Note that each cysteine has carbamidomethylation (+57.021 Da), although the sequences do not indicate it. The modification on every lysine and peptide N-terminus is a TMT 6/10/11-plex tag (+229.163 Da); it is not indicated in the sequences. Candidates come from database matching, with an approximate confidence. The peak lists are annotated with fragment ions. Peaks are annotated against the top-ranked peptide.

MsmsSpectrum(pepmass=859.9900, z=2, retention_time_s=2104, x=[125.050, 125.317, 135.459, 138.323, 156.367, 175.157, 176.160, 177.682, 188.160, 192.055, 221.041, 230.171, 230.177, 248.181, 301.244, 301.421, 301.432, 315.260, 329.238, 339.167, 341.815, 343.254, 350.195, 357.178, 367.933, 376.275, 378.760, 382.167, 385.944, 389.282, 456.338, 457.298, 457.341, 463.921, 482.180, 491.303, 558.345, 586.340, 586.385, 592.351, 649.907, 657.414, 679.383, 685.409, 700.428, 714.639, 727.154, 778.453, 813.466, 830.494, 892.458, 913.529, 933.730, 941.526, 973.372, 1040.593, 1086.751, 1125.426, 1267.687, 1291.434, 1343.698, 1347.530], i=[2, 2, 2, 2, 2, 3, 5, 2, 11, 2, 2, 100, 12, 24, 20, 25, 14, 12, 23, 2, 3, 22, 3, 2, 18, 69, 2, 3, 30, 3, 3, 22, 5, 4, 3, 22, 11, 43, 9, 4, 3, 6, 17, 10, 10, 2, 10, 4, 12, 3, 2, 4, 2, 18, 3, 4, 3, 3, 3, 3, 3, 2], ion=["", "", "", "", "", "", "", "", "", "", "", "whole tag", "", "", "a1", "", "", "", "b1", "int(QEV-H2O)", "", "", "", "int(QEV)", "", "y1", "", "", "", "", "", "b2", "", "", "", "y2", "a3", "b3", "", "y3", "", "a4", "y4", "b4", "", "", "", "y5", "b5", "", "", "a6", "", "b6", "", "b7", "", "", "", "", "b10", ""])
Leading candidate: VQEVQQVSTN[Deamidated]K
Match probability: 99%
Alternative assignments: none close
Modified residues: deamidation on N10
Calculated mass: 1717.9616 Da
Precursor error: +2.2 ppm
Bonds covered: 10 of 10
Source protein: Fatty acid synthase (Fasn, P19096)
Residues: 479-489
Taxon: Mus musculus
Neutral mass: 1717.965 Da
Order not fixed by the main ion series: none

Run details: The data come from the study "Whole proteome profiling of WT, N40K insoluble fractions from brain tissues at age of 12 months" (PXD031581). Taxonomy: Mus musculus. Sample conditions: run type: fraction series; material: hippocampus; time: 12 months of age; extract: RIPA-insoluble fraction (8 M urea, 2% SDS); tmt mix: wild type and N40K transgenic; fraction: 35. Proteins were digested with trypsin. Recorded with HCD fragmentation (instrument: Q Exactive HF).